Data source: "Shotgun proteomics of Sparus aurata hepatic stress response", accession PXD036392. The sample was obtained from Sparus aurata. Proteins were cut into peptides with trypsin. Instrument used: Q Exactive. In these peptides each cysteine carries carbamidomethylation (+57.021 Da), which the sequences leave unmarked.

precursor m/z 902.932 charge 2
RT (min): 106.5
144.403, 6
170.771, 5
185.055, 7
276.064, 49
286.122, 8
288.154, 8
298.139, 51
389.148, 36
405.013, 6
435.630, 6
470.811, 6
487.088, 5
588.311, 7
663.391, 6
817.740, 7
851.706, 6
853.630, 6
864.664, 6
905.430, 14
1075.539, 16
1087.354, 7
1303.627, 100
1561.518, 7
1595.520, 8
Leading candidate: DCIIPMGITSENVAER
Confidence: highly likely, 90%
Alternative assignments: n/a
Modified residues: only the fixed ones | Formula: C74H125N21O27S2 | Matched intensity: 60% | Backbone bonds with an ion: 6 of 15 | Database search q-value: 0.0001 | Protein's organism: Sparus aurata | Residues whose order the peaks leave open: D1-C2, P5-M6, G7-I8, T9-E11, N12-R16
Assigned peaks: y5 588.311, y8 +TSE 905.430, y10 +GI 1075.539, y12 +PM 1303.627, b2 +DC 276.064, b3 +I 389.148, int. PMG 286.122